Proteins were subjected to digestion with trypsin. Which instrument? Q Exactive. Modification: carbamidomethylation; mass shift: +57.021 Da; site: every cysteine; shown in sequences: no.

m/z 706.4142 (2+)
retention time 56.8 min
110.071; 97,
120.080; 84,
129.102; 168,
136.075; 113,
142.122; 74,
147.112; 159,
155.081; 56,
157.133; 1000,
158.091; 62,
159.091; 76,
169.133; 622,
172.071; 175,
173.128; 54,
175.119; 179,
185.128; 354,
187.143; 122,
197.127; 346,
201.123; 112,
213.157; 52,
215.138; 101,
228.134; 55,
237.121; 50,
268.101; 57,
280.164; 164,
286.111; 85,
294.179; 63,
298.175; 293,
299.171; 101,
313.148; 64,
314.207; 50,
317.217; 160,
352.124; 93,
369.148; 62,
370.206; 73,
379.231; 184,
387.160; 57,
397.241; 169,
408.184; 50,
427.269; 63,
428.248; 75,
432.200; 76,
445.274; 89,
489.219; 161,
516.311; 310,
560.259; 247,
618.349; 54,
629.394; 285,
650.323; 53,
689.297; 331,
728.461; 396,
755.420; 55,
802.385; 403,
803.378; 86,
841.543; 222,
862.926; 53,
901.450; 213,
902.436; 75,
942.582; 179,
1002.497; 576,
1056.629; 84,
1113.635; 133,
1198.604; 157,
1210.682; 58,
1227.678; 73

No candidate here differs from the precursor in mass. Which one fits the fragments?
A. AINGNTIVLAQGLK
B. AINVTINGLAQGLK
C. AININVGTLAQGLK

AINGNTIVLAQGLK, listed as A.

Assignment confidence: almost certain
Fragment ions:
a2+: 157.133
y7+: 728.461
b2+: 185.128
y5+: 516.311
y6+: 629.394
y8+: 841.543
y1-H2O+: 129.102
y3+: 317.217
y1+: 147.112
b3+: 299.171
y4+: 445.274
NGN internal: 286.111
y10+: 1056.629
y4-NH3+: 428.248
LAQG internal: 370.206
y12-NH3+: 1210.682
NGNT internal: 387.160
TIV internal: 314.207
Apparently also in the isolation window: LTPVTVIEAGPCR (2+), giving y1+ 175.119, b2+ 215.138, y3+ 432.200, y4+ 489.219, y5+ 560.259, y6+ 689.297, y7+ 802.385, y8+ 901.450, y9+ 1002.497